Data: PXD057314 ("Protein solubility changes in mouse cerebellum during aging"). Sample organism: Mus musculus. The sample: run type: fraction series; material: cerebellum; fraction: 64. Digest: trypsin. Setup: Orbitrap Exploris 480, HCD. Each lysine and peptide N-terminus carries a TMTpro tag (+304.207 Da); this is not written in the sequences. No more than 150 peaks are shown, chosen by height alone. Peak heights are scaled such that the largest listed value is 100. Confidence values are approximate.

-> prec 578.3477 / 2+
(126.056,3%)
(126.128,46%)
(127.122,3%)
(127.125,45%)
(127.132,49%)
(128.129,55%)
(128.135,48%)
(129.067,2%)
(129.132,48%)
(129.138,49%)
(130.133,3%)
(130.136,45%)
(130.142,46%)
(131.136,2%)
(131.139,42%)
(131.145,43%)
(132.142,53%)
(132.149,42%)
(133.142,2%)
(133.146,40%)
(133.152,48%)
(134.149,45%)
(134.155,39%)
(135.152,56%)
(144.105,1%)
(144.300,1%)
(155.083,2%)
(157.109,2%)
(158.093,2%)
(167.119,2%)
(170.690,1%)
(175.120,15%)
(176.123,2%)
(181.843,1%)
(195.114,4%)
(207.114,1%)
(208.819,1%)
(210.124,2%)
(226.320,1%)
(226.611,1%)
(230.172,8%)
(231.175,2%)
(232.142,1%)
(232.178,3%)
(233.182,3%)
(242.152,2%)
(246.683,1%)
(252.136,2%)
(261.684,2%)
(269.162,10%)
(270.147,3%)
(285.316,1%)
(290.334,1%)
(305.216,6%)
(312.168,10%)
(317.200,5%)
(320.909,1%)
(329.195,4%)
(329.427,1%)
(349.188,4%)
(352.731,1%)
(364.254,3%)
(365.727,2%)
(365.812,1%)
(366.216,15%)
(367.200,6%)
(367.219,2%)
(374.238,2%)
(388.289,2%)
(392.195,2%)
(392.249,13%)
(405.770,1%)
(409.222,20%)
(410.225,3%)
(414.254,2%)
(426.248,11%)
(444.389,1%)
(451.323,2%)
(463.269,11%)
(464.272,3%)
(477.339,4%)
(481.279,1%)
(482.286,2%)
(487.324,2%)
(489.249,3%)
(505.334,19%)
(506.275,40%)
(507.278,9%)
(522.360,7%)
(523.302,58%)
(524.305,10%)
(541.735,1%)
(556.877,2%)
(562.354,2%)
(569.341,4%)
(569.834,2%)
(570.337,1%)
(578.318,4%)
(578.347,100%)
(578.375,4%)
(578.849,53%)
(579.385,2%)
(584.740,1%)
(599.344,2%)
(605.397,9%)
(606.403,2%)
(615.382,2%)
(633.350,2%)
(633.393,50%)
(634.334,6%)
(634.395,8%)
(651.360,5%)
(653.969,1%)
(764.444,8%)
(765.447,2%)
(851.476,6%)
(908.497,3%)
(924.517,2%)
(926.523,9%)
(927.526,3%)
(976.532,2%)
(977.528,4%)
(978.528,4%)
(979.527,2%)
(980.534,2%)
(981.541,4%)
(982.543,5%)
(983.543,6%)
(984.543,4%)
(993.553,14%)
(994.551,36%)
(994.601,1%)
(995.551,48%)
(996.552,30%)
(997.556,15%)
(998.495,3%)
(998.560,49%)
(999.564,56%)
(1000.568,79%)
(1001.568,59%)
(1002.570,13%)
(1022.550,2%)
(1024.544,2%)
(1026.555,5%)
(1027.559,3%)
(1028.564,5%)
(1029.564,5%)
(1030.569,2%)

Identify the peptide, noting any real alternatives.
1) SLQPPPGR: 0.99

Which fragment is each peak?
126.13 (tag reporter), 127.12 (tag reporter), 127.13 (tag reporter), 127.13 (tag reporter), 128.13 (tag reporter), 128.14 (tag reporter), 129.13 (tag reporter), 129.14 (tag reporter), 130.13 (tag reporter), 130.14 (tag reporter), 130.14 (tag reporter), 131.14 (tag reporter), 131.14 (tag reporter), 131.15 (tag reporter), 132.14 (tag reporter), 132.15 (tag reporter), 133.14 (tag reporter), 133.15 (tag reporter), 133.15 (tag reporter), 134.15 (tag reporter), 134.16 (tag reporter), 135.15 (tag reporter), 157.11 (y1-H2O), 158.09 (y1-NH3), 175.12 (y1), 176.12 (y1 13C), 232.14 (y2), 252.14 (int(PPG)), 305.22 (whole tag), 312.17 (y3-NH3), 329.20 (y3), 349.19 (int(PPPG)), 364.25 (a1), 392.25 (b1), 409.22 (y4-NH3), 410.23 (y4-NH3 13C), 426.25 (y4), 477.34 (a2), 487.32 (b2-H2O), 505.33 (b2), 506.28 (y5-NH3), 507.28 (y5-NH3 13C), 523.30 (y5), 524.31 (y5 13C), 569.34 (p-H2O++), 569.83 (p-NH3++), 570.34 (p-NH3++ 13C), 578.35 (p++), 578.85 (p++ 13C), 605.40 (a3), 606.40 (a3 13C), 615.38 (b3-H2O), 633.39 (b3), 634.33 (y6-NH3), 634.40 (b3 13C), 651.36 (y6), 764.44 (y7), 765.45 (y7 13C)

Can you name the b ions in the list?
b1, b2 and b3.

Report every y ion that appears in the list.
y1, y2, y3, y4, y5, y6 and y7.